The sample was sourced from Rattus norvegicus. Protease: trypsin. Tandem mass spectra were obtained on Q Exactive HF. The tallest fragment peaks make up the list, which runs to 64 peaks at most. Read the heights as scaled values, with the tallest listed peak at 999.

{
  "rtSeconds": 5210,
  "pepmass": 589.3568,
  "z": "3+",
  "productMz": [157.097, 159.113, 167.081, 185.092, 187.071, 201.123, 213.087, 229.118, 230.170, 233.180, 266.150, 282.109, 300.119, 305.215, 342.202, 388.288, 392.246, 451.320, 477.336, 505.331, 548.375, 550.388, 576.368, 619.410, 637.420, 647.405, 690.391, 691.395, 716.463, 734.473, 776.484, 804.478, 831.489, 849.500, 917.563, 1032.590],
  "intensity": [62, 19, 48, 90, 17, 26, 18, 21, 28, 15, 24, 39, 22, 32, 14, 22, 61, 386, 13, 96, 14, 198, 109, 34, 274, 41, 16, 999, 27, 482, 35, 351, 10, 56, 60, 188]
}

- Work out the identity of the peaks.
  {"y1 +K[TMTpro]": 451.32, "y2 +V": 550.39, "y3 +S": 637.42, "y4 +P": 734.47, "y5 +D": 849.50, "b1 +[TMTpro]-S": 392.25, "b2 +L": 505.33, "b3 +A": 576.37, "b4 +D": 691.40, "b5 +I": 804.48, "b6 +L": 917.56, "b7 +D": 1032.59, "y3-H2O": 619.41, "y4-H2O": 716.46, "y5-H2O": 831.49, "a2": 477.34, "a3": 548.38, "a5": 776.48, "int. PS-CO": 157.10, "int. PS-H2O": 167.08, "int. PS": 185.09, "int. AD": 187.07, "int. DI-CO": 201.12, "int. DP": 213.09, "int. DI": 229.12, "int. DPS-H2O": 282.11, "int. DPS": 300.12, "int. DIL": 342.20, "tag ion": 305.22}

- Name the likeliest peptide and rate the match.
  [TMTpro]-SLADILDPSVK[TMTpro] [0.99]

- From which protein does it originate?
  Protein Shroom2 (Shroom2, Q7TP36), residues 1104 to 1114.